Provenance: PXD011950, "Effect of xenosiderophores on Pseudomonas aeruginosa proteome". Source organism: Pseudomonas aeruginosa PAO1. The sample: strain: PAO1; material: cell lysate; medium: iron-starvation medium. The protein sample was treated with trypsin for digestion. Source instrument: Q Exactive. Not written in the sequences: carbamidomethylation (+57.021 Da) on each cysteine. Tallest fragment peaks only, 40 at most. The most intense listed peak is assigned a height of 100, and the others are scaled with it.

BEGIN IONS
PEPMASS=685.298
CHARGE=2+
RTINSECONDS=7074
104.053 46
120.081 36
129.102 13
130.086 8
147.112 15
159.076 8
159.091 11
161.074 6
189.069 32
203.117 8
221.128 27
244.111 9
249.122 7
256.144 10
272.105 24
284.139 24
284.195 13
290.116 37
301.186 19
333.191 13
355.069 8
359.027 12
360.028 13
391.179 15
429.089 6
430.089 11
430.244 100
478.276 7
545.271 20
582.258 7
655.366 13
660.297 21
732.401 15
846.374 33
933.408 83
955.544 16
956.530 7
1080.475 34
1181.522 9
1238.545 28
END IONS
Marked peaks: imm M at 104.053; imm F at 120.081; y1-H2O at 129.102; y1-NH3 at 130.086; y1 at 147.112; int(GT) at 159.076; imm W at 159.091; a2 at 161.074; b2 at 189.069; int(TF-CO) at 221.128; int(TF) at 249.122; int(PW-CO) at 256.144; b3-H2O at 272.105; int(PW) at 284.139; b3 at 290.116; y2 at 333.191; y3 at 430.244; y4 at 545.271; y9-H2O++ at 582.258; y5 at 660.297; y6 at 846.374; y7 at 933.408; y8 at 1080.475; y9 at 1181.522; y10 at 1238.545
First choice: MGTFSWDDPWK
Certainty: 0.99
Molecular formula: C64H84N14O18S
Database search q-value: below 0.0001
Protein: Hemolysin (PA0122, Q9I710)
Species: Pseudomonas aeruginosa
Neutral mass: 1368.581 Da
Stretches of unproven order: none